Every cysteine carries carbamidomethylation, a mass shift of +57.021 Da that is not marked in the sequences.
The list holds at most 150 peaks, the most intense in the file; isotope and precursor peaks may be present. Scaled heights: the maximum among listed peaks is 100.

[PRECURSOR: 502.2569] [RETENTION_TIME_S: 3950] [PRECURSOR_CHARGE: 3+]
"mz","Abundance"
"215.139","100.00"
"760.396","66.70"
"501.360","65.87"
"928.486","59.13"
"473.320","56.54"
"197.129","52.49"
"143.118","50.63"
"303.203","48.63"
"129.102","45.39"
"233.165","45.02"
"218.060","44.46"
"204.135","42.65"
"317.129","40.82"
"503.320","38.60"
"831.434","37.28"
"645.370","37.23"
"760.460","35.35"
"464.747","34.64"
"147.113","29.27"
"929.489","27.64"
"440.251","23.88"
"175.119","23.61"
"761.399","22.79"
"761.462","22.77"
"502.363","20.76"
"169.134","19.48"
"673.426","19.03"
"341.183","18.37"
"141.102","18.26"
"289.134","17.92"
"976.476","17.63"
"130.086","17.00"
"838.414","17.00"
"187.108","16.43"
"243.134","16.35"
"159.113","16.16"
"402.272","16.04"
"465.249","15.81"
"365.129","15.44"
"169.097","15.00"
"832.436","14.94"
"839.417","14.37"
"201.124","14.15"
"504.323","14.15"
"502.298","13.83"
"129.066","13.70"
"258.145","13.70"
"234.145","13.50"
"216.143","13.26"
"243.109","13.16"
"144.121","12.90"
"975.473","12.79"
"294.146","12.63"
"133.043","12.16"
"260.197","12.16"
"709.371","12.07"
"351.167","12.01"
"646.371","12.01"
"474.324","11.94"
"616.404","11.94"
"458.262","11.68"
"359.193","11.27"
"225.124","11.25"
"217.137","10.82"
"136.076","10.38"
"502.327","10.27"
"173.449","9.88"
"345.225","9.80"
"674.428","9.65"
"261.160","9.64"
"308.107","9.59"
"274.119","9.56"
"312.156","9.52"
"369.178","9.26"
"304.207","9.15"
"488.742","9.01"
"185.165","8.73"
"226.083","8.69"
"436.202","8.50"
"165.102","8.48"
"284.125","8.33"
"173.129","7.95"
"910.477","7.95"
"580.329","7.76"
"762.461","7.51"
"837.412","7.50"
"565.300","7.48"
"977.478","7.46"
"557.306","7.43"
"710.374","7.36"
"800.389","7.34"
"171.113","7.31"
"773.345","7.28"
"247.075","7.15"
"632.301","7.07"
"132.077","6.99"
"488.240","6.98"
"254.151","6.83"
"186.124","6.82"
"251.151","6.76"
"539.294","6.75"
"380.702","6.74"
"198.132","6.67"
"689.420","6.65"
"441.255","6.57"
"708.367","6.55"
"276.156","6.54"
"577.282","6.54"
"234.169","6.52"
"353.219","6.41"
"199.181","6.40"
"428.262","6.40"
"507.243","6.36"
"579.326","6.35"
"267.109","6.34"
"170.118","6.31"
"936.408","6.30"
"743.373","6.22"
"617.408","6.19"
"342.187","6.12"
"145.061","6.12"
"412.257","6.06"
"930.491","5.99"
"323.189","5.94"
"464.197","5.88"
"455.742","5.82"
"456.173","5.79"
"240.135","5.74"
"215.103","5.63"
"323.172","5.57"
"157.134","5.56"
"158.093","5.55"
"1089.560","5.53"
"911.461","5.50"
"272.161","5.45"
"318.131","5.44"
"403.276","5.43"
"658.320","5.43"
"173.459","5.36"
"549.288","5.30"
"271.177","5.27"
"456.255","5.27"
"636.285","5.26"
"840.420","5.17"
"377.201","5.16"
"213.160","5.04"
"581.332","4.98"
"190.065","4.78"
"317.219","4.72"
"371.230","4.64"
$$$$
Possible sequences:
1. LFCGVPADGDLRGK: near certain
Modified residues: only the fixed ones; Elemental formula: C65H105N19O20S; Calculated mass: 1503.7504 Da; Intensity explained: 35%; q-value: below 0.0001; Protein: Urocanate hydratase (hutU, D5RDU2); Location: 237-250; Observed mass: 1503.749 Da; Order not fixed by the main ion series: L1-F2, C3-V5, G9-D10, L11-R12
Marked peaks:
147.113 → y1 +K
204.135 → y2 +G
473.320 → y4 +LR
645.370 → y6 +GD
323.189 → y6++
760.396 → y7 +D
380.702 → y7++
831.434 → y8 +A
928.486 → y9 +P
464.747 → y9++
261.160 → b2 +LF
577.282 → b5 +CGV
129.102 → y1-H2O
130.086 → y1-NH3
186.124 → y2-H2O
187.108 → y2-NH3
743.373 → y7-NH3
910.477 → y9-H2O
911.461 → y9-NH3
455.742 → y9-H2O++
233.165 → a2
549.288 → a5
254.151 → int. GVP
284.125 → int. PAD
317.129 → int. CGV
365.129 → int. FCG
456.173 → int. PADGD
464.197 → int. FCGV
133.043 → Imm-C(cam)
234.169 → a2 M+1
318.131 → int. CGV M+1
465.249 → y9++ M+1
474.324 → y4 M+1
646.371 → y6 M+1
761.399 → y7 M+1
832.436 → y8 M+1
929.489 → y9 M+1
930.491 → y9 M+2

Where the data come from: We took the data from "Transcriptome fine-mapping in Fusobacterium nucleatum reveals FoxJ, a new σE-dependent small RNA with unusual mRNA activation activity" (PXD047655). Material from Fusobacterium nucleatum subsp. nucleatum ATCC 23726 was analysed. The study maps transcript 5' and 3' ends in Fusobacterium nucleatum and characterises FoxJ, a sigma E-dependent small RNA. Proteomics compared cells overexpressing FoxJ from a plasmid with empty-plasmid controls, by analysis of an excised SDS gel band and by label-free total proteome analysis. Conditions of this sample: strain: ATCC 23726; material: cells; genome: NZ_CP028109.1. Enzymatic digestion was performed using trypsin. For these measurements the instrument was Orbitrap Fusion and fragmentation was done by HCD.